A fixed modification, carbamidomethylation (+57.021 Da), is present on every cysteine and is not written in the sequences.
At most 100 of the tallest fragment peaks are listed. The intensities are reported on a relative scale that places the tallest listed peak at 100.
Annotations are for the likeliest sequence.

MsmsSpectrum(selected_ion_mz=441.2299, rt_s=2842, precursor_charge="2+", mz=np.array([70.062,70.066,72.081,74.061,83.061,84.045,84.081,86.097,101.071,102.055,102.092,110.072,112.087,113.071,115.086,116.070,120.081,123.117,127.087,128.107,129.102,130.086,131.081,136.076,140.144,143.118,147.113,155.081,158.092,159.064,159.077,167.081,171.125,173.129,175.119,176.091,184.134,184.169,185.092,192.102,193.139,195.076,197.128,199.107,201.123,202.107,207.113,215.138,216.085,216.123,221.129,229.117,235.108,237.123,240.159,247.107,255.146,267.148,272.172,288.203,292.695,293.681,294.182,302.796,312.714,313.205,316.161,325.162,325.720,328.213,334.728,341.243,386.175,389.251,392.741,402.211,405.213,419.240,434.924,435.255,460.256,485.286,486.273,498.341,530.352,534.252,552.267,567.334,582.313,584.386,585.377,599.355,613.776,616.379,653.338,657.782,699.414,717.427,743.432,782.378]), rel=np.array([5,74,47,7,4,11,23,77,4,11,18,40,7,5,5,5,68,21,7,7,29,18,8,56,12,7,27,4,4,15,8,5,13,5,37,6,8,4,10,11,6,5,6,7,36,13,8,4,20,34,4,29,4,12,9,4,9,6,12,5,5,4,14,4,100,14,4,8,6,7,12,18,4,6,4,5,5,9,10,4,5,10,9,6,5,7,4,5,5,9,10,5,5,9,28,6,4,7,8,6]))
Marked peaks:
- 175.119: y1+ +R
- 272.172: y2+ +P
- 419.240: y3+ +F
- 582.313: y4+ +Y
- 653.338: y5+ +A
- 782.378: y6+ +E
- 229.117: b2+ +VE
- 158.092: y1-NH3+
- 255.146: y2-NH3+
- 402.211: y3-NH3+
- 201.123: a2+
- 70.066: imm. P
- 72.081: imm. V
- 84.045: imm. E-H2O
- 102.055: imm. E
- 112.087: imm. R-NH3
- 120.081: imm. F
- 136.076: imm. Y
Sequence: VEAYFPR
Match confidence: 0.99
Not ruled out: n/a
Modified residues: none
Monoisotopic mass: 880.4443 Da
Precursor mass error: +1.1 ppm
Intensity explained: 33%
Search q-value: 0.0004
Observed mass: 880.445 Da

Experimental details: Sample: Mus musculus. Protease for the digest: trypsin. Fragmented by HCD.